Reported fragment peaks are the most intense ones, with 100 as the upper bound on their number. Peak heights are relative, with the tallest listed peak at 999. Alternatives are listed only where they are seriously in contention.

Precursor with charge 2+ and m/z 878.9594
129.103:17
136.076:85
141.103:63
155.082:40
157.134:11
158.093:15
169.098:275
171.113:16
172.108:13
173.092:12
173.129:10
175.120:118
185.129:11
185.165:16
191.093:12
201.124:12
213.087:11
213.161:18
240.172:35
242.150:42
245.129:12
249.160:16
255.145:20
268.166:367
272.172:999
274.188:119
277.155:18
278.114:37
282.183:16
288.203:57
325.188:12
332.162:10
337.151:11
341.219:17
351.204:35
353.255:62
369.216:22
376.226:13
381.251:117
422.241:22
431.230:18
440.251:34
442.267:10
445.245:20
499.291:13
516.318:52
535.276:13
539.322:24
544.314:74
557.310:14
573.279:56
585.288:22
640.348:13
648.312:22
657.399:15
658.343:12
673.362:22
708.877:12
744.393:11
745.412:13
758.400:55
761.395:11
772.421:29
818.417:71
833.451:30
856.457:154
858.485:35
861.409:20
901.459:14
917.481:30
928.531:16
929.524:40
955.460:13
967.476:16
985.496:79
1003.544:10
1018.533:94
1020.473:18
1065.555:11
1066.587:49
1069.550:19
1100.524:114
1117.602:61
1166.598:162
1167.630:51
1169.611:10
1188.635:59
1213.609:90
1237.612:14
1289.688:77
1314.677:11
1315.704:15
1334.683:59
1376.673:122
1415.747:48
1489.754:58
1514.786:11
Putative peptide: PAVLYLDEPTTGLDPR (0.99)
Modifications: none | Mass error: -0.0 ppm | Intensity explained: 61% | Bond coverage: 10 of 15 | Source protein: Daunorubicin/doxorubicin resistance ATP-binding protein DrrA (drrA16, A0ABY3Z9W8) | Location: 163-178 | Species: Streptomyces rimosus | Neutral mass: 1755.904 Da
Fragment ions: immonium Y (136.076); a2 (141.103); y1-NH3 (158.093); b2 (169.098); int(AV) (171.113); y1 (175.120); int(VL-CO) (185.165); int(DP) (213.087); int(VL) (213.161); a3 (240.172); int(LY-CO) (249.160); y2-NH3 (255.145); b3 (268.166); y2 (272.172); int(LY) (277.155); a4 (353.255); int(VLY) (376.226); b4 (381.251); a5 (516.318); b5 (544.314); y5 (557.310); int(PTTGLD) (585.288); y6-H2O (640.348); b6 (657.399); b7 (772.421); y8 (856.457); y9 (985.496); y10 (1100.524); y11 (1213.609); y12 (1376.673); y13 (1489.754)

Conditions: Taxonomy: Streptomyces rimosus subsp. rimosus. Experimental condition: material: cells. The digest was prepared with trypsin. Instrument = Q Exactive HF. These are deconvoluted peaks, so an ion of higher charge, the precursor included, can appear at its 1+ m/z.